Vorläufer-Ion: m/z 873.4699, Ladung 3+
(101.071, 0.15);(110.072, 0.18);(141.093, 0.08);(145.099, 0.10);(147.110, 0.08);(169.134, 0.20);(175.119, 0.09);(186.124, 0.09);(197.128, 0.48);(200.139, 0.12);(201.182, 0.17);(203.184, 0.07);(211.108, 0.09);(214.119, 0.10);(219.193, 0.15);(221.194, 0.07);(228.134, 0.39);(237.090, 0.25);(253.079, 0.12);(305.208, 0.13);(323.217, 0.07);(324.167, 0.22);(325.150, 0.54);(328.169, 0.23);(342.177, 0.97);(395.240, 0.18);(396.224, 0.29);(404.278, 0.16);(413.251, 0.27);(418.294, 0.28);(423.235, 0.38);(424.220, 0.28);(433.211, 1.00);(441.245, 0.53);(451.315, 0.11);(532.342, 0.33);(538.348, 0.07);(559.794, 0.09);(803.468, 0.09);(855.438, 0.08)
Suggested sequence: (+304.21)-VYINGEHLGGADATIGAHSK(+304.21)
Conf.: 45%
Other possibilities: something else (prob. 55%)
Neutral mass: 2617.388 Da
Assignments:
110.07,imm H
404.28,b1
451.32,y1
538.35,y2
803.47,y5

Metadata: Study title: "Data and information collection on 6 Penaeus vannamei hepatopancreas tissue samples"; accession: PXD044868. The material is from Penaeus vannamei. Conditions of this sample: material: hepatopancreas; treatment: white spot syndrome virus infection; time: 12 h post infection. Digestion: trypsin. Which instrument? Q Exactive HF.